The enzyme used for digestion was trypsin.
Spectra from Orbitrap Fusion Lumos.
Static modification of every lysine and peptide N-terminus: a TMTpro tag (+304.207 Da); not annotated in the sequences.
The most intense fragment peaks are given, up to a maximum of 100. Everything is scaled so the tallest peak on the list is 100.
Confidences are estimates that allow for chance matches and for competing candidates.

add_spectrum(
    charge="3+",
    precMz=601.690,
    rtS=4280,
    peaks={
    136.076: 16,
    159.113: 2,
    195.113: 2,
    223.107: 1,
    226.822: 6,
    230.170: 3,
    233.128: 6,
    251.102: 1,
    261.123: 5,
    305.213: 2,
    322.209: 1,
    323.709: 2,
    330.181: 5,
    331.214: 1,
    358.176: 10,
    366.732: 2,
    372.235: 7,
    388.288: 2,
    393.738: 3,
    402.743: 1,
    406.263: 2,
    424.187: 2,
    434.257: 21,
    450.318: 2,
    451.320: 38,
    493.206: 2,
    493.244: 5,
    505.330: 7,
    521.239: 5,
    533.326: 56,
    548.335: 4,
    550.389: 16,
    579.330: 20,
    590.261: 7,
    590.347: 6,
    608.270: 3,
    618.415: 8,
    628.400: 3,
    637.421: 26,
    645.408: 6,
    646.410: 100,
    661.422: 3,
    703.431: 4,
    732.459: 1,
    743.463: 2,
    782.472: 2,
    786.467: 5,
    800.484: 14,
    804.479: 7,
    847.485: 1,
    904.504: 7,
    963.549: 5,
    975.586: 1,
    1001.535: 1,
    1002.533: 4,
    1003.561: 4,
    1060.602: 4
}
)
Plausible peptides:
  EVIPPYYSVK [very strong]
Modified residues: only the fixed ones
Share of listed intensity explained: 78%
Bond coverage: 9 of 9
Measured neutral mass: 1802.048 Da
Order not shown by the fragments: none
Fragment ions: 136.076 -> immonium Y, 195.113 -> internal PP, 223.107 -> internal YS-28, 233.128 -> internal PY-28, 251.102 -> internal YS, 261.123 -> internal PY, 305.213 -> whole tag, 358.176 -> internal PPY, 406.263 -> a1, 424.187 -> internal PYY, 434.257 -> b1, 451.320 -> y1, 505.330 -> a2, 521.239 -> internal PPYY, 533.326 -> b2, 550.389 -> y2, 579.330 -> y7^2, 608.270 -> internal PPYYS, 618.415 -> a3, 628.400 -> b3-18, 637.421 -> y3, 646.410 -> b3, 743.463 -> b4, 782.472 -> y4-18, 800.484 -> y4, 963.549 -> y5, 1060.602 -> y6